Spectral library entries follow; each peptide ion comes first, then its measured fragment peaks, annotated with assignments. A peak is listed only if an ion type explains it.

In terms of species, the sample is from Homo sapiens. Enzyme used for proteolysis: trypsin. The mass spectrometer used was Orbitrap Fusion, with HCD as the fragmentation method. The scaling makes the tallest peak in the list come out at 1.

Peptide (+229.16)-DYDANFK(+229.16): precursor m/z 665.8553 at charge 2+
120.081	0.05 "imm F"
230.169	1.00 "whole tag"
345.195	0.51 "b1"
376.275	0.29 "y1"
480.260	0.13 "a2"
508.256	0.08 "b2"
523.346	0.25 "y2"
620.367	0.05 "y3-NH3"
623.285	0.90 "b3"
637.388	0.15 "y3"
657.348	0.09 "parent-NH3 2+"
694.324	0.21 "b4"
708.419	0.39 "y4"
780.367	0.07 "a5"
808.370	0.34 "b5"
823.451	0.10 "y5"
927.438	0.10 "a6"
955.432	0.11 "b6"
986.510	0.24 "y6"
Probability: 99%

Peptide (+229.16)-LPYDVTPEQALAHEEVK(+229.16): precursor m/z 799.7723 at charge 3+
136.075	0.07 "imm Y"
181.109	0.06 "int(AH-CO)"
199.107	0.13 "int(TP)"
209.103	0.15 "int(AH)"
227.102	0.26 "int(PE)"
230.169	1.00 "whole tag"
233.127	0.09 "int(PY-CO)"
239.113	0.06 "int(HE-CO)"
261.122	0.05 "int(PY)"
267.108	0.11 "int(HE)"
315.258	0.40 "a1"
338.144	0.06 "int(AHE)"
343.253	0.67 "b1"
355.160	0.46 "int(PEQ)"
376.149	0.30 "int(PYD)"
376.274	0.43 "y1"
426.196	0.15 "int(PEQA)"
435.746	0.31 "y5 2+"
471.265	0.06 "y6 2+"
475.215	0.08 "int(PYDV)"
475.343	0.30 "y2"
576.264	0.07 "int(PYDVT)"
586.376	0.07 "y3-H2O"
603.374	0.08 "b3"
604.384	0.48 "y3"
715.414	0.09 "y4-H2O"
718.395	0.69 "b4"
733.427	0.71 "y4"
740.405	0.11 "y11 2+"
817.464	0.42 "b5"
870.486	0.52 "y5"
890.519	0.06 "a6"
900.500	0.12 "b6-H2O"
918.510	0.91 "b6"
941.523	0.39 "y6"
1054.608	0.13 "y7"
1125.638	0.11 "y8"
1144.604	0.17 "b8"
1272.662	0.06 "b9"
1273.667	0.06 "b9 isotope"
1343.698	0.10 "b10"
1479.800	0.15 "y11"
1527.814	0.07 "b12"
Probability: 99%

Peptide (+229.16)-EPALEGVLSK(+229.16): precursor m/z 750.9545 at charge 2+
230.170	1.00 "whole tag"
282.180	0.04 "int(PAL)"
331.217	0.25 "a1"
359.212	0.43 "b1"
376.274	0.19 "y1"
456.267	0.05 "b2"
463.307	0.18 "y2"
527.301	0.10 "b3"
576.394	0.15 "y3"
640.384	0.07 "b4"
732.480	0.16 "y5"
742.432	0.06 "parent-NH3 2+"
769.435	0.05 "b5"
826.449	0.05 "b6"
861.522	0.11 "y6"
925.510	0.06 "b7"
974.601	0.06 "y7"
1038.594	0.06 "b8"
1142.692	0.20 "y9"
Probability: 99%

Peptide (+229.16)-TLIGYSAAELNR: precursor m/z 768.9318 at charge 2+
136.075	0.15 "imm Y"
158.092	0.09 "y1-NH3"
175.118	0.83 "y1"
201.087	0.12 "int(AE)"
230.170	1.00 "whole tag"
272.134	0.33 "y2-NH3"
289.161	0.13 "y2"
303.222	0.33 "a1"
331.217	0.91 "b1"
385.219	0.13 "y3-NH3"
402.244	0.36 "y3"
416.306	0.27 "a2"
426.288	0.14 "b2-H2O"
444.301	0.95 "b2"
529.391	0.12 "a3"
557.385	0.45 "b3"
602.325	0.15 "y5"
614.406	0.35 "b4"
673.361	0.15 "y6"
759.926	0.11 "parent-H2O 2+"
777.467	0.26 "b5"
836.503	0.06 "a6"
846.487	0.16 "b6-H2O"
864.505	0.32 "b6"
923.456	0.15 "y8"
935.526	0.23 "b7"
962.479	0.06 "y9-H2O"
980.480	0.79 "y9"
1006.569	0.27 "b8"
1076.542	0.08 "y10-NH3"
1093.557	0.60 "y10"
1135.611	0.26 "b9"
1206.645	0.38 "y11"
1248.703	0.08 "b10"
Probability: 99%